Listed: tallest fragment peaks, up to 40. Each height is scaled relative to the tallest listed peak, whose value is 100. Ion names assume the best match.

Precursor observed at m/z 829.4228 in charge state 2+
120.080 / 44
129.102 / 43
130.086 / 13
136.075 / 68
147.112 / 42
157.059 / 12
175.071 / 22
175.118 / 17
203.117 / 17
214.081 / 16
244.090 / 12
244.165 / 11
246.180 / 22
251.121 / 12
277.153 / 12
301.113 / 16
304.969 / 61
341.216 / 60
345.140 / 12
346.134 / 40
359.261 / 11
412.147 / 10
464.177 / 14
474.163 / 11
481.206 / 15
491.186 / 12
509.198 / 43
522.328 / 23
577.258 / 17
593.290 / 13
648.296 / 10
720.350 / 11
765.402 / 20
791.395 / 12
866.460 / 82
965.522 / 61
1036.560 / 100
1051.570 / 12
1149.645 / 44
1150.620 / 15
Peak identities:
| m/z | ion |
|---|---|
| 147.112 | y1+ |
| 246.180 | y2+ |
| 359.261 | y3+ |
| 522.328 | y4+ |
| 765.402 | y7+ |
| 866.460 | y8+ |
| 965.522 | y9+ |
| 1036.560 | y10+ |
| 1149.645 | y11+ |
| 175.071 | b2+ |
| 346.134 | b4+ |
| 509.198 | b5+ |
| 129.102 | y1-H2O+ |
| 130.086 | y1-NH3+ |
| 157.059 | b2-H2O+ |
| 214.081 | b3-H2O+ |
| 491.186 | b5-H2O+ |
| 244.090 | int GAD |
| 277.153 | int YL |
| 345.140 | int TGAD |
| 136.075 | immonium Y |
Best match: SSGNYLAVTGADYIVK (0.99)
Calculated monoisotopic mass: 1656.8359 Da | Mass error: -2.9 ppm | Share of listed intensity explained: 65% | Cleavages seen: 11 of 15 | From protein: WD repeat-containing protein 19 (Wdr19, Q3UGF1) | Organism: Mus musculus | Neutral mass: 1656.831 Da | Residues the ladder does not order: G3-N4, G10-D12

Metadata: Species sampled: Mus musculus. The sample: material: male germ cells; fraction: fraction 3. The proteins were cleaved with trypsin. Tandem mass spectra were obtained on Q Exactive HF by means of HCD fragmentation.